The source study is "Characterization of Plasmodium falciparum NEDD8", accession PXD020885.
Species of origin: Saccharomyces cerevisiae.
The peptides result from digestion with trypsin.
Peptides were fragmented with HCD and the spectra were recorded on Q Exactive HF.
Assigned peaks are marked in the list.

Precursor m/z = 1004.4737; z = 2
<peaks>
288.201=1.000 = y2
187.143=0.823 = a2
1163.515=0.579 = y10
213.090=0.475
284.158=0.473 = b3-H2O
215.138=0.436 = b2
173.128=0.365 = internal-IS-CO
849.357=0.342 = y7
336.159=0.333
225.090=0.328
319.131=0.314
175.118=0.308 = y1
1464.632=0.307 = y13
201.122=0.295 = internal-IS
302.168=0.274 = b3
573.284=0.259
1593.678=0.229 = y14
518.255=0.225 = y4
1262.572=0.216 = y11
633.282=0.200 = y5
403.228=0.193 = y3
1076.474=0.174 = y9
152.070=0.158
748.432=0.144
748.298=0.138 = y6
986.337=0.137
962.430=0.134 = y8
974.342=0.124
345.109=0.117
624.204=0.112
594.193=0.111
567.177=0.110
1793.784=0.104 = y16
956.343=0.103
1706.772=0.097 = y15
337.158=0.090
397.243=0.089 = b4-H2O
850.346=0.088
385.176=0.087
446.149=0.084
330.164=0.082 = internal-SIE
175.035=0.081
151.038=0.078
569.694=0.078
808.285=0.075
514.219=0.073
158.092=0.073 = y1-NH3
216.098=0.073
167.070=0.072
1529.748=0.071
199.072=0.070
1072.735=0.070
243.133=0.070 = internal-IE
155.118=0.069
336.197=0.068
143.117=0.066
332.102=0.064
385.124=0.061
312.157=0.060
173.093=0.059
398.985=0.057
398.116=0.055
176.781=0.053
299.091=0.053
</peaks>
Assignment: TISIESDVSNITDDDDLR
Reliability: 99%
Precursor error: +2.4 ppm
Explained intensity: 61%
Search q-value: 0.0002
Order taken from the database: T1-I2, S6-D7